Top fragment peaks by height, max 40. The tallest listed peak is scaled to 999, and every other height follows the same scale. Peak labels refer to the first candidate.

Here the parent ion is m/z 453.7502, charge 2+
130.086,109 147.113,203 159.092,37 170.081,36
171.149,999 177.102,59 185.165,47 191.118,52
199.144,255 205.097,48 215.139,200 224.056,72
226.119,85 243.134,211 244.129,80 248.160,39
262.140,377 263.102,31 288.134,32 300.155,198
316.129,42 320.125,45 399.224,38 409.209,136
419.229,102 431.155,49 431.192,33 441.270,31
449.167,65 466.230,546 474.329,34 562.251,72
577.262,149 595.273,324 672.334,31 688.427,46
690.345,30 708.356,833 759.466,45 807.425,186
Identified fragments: {"y1 +K": 147.113, "y2 +D": 262.140, "y3 +F": 409.209, "y4 +G": 466.230, "y5 +E": 595.273, "y6 +L": 708.356, "y7 +V": 807.425, "b2 +VV": 199.144, "b4 +LE": 441.270, "y1-NH3": 130.086, "y2-H2O": 244.129, "y5-H2O": 577.262, "y6-H2O": 690.345, "a2": 171.149, "internal GF-CO": 177.102, "internal GF": 205.097, "internal LE-CO": 215.139, "internal LE": 243.134, "internal FD": 263.102, "internal LEG": 300.155, "internal GFD": 320.125, "internal VLEG": 399.224, "internal EGFD": 449.167}
Best match: VVLEGFDK
ID confidence: confident, 99%
Modified residues: none
Precursor error: +0.0 ppm
Share of listed intensity explained: 86%
Cleavages seen: 7 of 7
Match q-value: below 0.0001
Organism: Cajanus cajan
Neutral mass: 905.486 Da
Residues the ladder does not order: none

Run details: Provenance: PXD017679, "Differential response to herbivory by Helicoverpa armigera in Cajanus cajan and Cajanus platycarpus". Organism: Cajanus cajan. Experimental condition: material: leaf. Proteins were proteolysed with trypsin. Which instrument? Q Exactive HF.